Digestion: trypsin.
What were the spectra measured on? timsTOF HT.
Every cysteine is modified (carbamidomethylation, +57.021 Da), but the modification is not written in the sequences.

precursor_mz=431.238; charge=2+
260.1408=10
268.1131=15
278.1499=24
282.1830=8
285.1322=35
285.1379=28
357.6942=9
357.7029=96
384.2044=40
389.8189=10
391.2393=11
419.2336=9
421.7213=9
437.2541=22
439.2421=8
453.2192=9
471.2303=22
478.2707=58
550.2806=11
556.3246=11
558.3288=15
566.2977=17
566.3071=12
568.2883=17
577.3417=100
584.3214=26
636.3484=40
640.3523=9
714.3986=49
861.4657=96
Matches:
1) FHVSLMK (prob. 99%)
Molecular formula: C40H64N10O9S
Calculated mass: 860.4578 Da
Matched intensity: 73%
Cleavages seen: 5 of 6
Neutral mass: 860.461 Da
Stretches of unproven order: M6-K7
Fragment annotation:
278.1499: y2
285.1322: b2
357.7029: y6 2+
384.2044: b3
391.2393: y3
437.2541: int(HVSL)
471.2303: b4
478.2707: y4
556.3246: a5
566.3071: b5-H2O
577.3417: y5
584.3214: b5
714.3986: y6
861.4657: prec